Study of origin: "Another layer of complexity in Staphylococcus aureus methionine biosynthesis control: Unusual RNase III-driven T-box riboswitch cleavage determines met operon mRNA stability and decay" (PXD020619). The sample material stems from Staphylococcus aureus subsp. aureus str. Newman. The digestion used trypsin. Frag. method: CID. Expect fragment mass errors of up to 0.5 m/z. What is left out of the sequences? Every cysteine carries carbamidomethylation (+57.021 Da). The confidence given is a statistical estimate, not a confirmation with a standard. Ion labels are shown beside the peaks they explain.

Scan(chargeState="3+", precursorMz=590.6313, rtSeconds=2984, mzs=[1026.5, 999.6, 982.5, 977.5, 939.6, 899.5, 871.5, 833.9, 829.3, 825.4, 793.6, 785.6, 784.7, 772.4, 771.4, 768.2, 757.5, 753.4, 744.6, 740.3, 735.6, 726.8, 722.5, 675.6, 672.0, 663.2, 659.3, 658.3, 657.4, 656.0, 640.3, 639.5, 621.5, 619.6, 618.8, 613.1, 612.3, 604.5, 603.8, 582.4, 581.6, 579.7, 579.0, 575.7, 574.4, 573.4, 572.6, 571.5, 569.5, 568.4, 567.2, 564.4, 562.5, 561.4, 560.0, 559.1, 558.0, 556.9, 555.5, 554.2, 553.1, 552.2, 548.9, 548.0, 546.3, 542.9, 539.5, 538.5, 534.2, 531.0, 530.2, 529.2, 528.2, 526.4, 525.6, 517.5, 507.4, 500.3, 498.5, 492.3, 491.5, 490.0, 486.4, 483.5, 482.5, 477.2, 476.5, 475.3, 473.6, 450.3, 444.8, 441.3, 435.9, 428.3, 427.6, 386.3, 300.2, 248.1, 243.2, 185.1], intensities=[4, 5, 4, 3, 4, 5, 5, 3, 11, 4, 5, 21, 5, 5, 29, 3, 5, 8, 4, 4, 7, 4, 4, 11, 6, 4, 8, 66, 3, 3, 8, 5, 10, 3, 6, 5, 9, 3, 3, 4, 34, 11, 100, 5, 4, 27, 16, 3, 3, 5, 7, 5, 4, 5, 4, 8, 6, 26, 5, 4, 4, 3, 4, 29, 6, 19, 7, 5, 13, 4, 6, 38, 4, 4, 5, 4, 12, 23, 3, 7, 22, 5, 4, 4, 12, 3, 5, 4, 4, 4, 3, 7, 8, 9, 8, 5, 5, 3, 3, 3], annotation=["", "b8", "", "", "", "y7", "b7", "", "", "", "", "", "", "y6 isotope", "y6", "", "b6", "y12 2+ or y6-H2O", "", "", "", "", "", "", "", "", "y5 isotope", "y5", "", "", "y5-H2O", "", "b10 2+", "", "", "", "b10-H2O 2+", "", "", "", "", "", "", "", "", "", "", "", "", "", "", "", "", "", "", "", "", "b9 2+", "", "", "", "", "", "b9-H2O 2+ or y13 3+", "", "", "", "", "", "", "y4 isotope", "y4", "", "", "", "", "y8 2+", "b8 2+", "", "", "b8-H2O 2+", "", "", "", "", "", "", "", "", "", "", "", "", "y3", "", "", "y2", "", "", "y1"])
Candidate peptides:
- QK(+8)LDTYNQLETQDR(+10): 99%
PTMs: a heavy SILAC label on K2 and a heavy SILAC label on R14
Matched intensity: 37%
Bonds covered: 8 of 13
Protein match: Protein-arginine kinase (mcsB, P65205)
Protein positions: 246-259
Measured neutral mass: 1768.872 Da
Residues the ladder does not order: Q1-Y6